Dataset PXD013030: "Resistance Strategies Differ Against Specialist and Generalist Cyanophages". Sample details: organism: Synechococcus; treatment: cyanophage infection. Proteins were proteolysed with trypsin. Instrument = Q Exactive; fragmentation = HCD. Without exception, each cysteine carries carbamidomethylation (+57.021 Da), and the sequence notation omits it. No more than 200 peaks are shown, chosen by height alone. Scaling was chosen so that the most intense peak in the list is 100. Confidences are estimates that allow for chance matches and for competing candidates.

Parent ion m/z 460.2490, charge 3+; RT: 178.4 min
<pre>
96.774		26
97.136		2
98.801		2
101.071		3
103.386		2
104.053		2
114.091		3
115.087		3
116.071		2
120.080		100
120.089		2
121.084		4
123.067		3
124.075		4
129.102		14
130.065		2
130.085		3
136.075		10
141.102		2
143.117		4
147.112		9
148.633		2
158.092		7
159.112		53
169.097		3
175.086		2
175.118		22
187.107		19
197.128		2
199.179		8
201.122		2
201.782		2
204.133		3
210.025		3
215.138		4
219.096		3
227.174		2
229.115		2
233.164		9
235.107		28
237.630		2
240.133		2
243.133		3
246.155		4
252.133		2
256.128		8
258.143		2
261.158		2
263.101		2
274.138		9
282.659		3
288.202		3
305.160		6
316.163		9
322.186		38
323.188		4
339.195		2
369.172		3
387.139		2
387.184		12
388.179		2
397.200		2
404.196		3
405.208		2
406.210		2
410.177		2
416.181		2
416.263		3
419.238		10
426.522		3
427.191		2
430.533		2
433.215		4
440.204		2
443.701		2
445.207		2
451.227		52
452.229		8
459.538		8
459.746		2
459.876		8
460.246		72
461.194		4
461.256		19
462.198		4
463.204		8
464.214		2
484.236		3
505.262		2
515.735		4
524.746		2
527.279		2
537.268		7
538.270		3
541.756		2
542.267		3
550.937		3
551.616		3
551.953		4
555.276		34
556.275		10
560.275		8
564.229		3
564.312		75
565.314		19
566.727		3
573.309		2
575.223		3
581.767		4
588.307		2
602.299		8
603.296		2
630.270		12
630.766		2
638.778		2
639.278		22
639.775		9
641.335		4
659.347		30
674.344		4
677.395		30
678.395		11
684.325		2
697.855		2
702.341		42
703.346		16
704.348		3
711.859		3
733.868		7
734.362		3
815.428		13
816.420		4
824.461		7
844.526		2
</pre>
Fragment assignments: y(1)+ (175.118); y(2)+ (322.186); y(3)+ (451.227); y(4)+ (564.312); y(4)++ (282.659); y(5)+ (677.395); y(6)+ (824.461); b(2)+ (258.143); b(3)+ (387.184); b(4)+ (484.236); b(5)+ (555.276); b(6)+ (702.341); b(7)+ (815.428); y(1)-NH3+ (158.092); y(2)-NH3+ (305.160); y(3)-H2O+ (433.215); b(2)-H2O+ (240.133); b(3)-H2O+ (369.172); b(5)-H2O+ (537.268); b(6)-H2O+ (684.325); a(5)+ (527.279); a(6)+ (674.344); parent+++ (460.246); PA-CO internal (141.102); PA internal (169.097); LL-CO internal (199.179); LE-CO internal (215.138); LL internal (227.174); FL-CO internal (233.164); LE internal (243.133); FL internal (261.158); PAF internal (316.163); EPAF internal (445.207); F immonium (120.080); F immonium isotope (121.084); y(2)+ isotope (323.188); y(3)+ isotope (452.229); b(5)-H2O+ isotope (538.270); b(5)+ isotope (556.275); y(4)+ isotope (565.314); y(5)+ isotope (678.395); b(6)+ isotope (703.346); b(6)+ 2nd isotope (704.348)
Match: KEEPAFLLEFR (confident, 99%)
Modified residues: none; Elemental formula: C65H99N15O18; Theoretical neutral mass: 1377.7293 Da; Error: -3.0 ppm; Explained intensity: 57%; Backbone bonds with an ion: 9 of 10